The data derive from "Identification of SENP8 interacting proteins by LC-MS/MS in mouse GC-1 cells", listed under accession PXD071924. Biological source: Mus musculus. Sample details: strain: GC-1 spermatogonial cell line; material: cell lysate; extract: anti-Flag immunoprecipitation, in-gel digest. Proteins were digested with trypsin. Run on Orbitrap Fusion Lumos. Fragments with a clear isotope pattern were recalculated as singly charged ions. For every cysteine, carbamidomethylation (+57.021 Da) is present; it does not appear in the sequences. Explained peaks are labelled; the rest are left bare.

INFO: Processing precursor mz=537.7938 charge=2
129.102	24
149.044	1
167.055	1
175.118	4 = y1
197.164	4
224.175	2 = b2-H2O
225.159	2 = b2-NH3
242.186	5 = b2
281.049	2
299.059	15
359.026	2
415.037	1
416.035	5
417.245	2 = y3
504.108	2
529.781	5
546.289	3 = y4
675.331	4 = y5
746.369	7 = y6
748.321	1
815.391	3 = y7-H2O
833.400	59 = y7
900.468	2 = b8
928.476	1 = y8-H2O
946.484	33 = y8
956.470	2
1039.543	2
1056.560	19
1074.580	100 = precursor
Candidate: KLSAEELER
Chance of being right: 99%
Modified residues: none
Elemental formula: C45H79N13O17
Monoisotopic mass: 1073.5717 Da
Mass error: +1.3 ppm
Intensity explained: 72%
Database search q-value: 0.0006
Measured neutral mass: 1073.573 Da